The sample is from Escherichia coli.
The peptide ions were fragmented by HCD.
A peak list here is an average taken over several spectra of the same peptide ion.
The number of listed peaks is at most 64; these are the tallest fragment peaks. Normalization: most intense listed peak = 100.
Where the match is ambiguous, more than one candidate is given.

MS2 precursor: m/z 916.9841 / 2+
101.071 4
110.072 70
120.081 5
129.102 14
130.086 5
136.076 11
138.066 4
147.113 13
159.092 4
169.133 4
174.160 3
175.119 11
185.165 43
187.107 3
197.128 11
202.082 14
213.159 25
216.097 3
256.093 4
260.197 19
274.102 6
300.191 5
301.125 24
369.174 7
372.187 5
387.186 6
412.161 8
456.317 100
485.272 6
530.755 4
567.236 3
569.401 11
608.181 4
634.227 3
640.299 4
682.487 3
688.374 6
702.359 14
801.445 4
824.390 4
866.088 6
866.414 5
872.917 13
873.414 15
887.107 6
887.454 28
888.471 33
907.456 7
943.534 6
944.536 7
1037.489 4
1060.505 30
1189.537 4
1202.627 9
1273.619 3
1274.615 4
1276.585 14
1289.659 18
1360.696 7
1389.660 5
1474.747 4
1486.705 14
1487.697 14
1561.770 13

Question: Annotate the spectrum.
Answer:
129.10 → y1-H2O
130.09 → y1-NH3
147.11 → y1
185.17 → a2
213.16 → b2
260.20 → y2
300.19 → b3
372.19 → int(VSNA)
456.32 → y4
485.27 → b5
569.40 → y5
682.49 → y6

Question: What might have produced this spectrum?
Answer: IVSNASC[Carbamidomethyl]TTNCIIPVIK (99%)

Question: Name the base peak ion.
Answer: The ion observed at m/z 456.317 is y4. It represents the last 4 residues (PVIK), charge 1+.

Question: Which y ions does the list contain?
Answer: y1, y2, y4, y5 and y6.

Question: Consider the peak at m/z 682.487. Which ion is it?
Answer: mz=682.487; ion=y6; description=the last 6 residues (IIPVIK), charge 1+